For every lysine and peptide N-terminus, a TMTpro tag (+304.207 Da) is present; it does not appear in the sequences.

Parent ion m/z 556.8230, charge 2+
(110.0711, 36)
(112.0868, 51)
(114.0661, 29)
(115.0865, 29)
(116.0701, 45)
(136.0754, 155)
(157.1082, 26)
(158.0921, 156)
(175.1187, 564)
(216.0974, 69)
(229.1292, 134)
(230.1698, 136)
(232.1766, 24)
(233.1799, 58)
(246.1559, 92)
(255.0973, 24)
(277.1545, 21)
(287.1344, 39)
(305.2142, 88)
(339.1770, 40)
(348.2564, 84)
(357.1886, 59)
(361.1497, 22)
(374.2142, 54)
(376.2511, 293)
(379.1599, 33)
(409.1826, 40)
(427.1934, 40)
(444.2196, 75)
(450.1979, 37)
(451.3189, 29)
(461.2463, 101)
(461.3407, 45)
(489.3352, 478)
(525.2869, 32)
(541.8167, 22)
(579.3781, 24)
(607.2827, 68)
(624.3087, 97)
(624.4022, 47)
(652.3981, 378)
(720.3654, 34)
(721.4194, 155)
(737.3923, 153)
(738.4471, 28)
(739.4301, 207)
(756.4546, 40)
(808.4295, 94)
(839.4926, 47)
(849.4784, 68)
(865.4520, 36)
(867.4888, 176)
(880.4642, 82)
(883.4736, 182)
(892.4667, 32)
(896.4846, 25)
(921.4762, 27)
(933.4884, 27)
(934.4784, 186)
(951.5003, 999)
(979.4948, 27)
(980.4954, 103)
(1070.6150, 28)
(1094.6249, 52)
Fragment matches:
  175.1187 y1
  489.3352 b2
  652.3981 b3
  376.2511 b1
  739.4301 b4
  867.4888 b5
  158.0921 y1-NH3
  721.4194 b4-H2O
  136.0754 immonium Y
  737.3923 y6
  229.1292 y2-NH3
  461.2463 y4
  624.3087 y5
  246.1559 y2
  305.2142 whole tag
  348.2564 a1
  444.2196 y4-NH3
  216.0974 internal-SQ
  849.4784 b5-H2O
  607.2827 y5-NH3
  357.1886 y3-NH3
  374.2142 y3
  112.0868 immonium R-NH3
  624.4022 a3
  839.4926 a5
  461.3407 a2
  287.1344 internal-SQA
  450.1979 internal-YSQA
  720.3654 y6-NH3
  379.1599 internal-YSQ
  157.1082 y1-H2O
  361.1497 internal-YSQ-H2O
  277.1545 internal-LY
Proposed sequence: ALYSQAR
Match probability: 0.99
Chemical formula: C43[13C]7H82N12[15N]2O14
Calculated monoisotopic mass: 1111.6310 Da
Precursor mass error: +0.4 ppm
Backbone bonds with an ion: 6 of 6
Protein's organism: Mus musculus

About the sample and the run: Organism: Mus musculus. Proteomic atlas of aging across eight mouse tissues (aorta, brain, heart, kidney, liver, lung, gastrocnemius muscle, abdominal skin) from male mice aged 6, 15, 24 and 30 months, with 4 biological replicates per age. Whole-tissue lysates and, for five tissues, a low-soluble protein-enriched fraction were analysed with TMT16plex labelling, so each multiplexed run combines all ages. Sample details: strain: C57BL/6J; genotype: wild type; mixed in run: ages 6, 15, 24 and 30 months. Protease used: trypsin. Which instrument? Orbitrap Fusion Lumos.